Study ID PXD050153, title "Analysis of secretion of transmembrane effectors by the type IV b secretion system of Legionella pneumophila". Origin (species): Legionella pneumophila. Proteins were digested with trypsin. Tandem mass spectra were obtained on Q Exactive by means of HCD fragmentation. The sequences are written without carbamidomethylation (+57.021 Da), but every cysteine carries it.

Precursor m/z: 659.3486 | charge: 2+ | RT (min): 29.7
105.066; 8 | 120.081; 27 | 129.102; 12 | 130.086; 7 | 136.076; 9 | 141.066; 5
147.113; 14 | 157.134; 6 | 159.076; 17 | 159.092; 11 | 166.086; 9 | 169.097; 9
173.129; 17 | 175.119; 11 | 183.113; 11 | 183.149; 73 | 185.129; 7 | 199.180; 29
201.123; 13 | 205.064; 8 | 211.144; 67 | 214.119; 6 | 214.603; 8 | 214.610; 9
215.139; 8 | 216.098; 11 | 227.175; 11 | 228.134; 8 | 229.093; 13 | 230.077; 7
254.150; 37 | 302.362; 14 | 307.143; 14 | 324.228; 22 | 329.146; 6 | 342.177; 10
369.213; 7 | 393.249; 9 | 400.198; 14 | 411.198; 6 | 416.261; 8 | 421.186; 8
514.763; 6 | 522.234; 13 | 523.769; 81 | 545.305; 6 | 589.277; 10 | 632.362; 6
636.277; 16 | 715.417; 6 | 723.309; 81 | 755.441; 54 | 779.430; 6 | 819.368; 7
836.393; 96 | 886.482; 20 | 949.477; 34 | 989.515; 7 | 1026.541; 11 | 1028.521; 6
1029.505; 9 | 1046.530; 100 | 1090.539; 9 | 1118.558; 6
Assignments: y1 147.113, y2 307.143, y3 421.186, y4 522.234, y5 636.277, y6 723.309, y7 836.393, y8 949.477, y9 1046.530, y9²⁺ 523.769, b2 159.076, b4 369.213, y1-H2O 129.102, y1-NH3 130.086, y7-NH3 819.368, y9-H2O 1028.521, y9-NH3 1029.505, y9-H2O²⁺ 514.763, b2-H2O 141.066, b3-H2O 254.150, b8-NH3 779.430, internal-SL-CO 173.129, internal-SL-H2O 183.113, internal-LP-CO 183.149, internal-LL-CO 199.180, internal-SL 201.123, internal-LP 211.144, internal-NT 216.098, internal-LL 227.175, internal-LPL 324.228
Matches:
1. ASLPLLSNTNCK (99%)
Modified residues: only the fixed ones | Chemical formula: C55H96N16O19S | Mass error: +5.2 ppm | Explained intensity: 69% | Cleavages seen: 10 of 11 | Taxon: Bos taurus | Specificity: one end was not made by the enzyme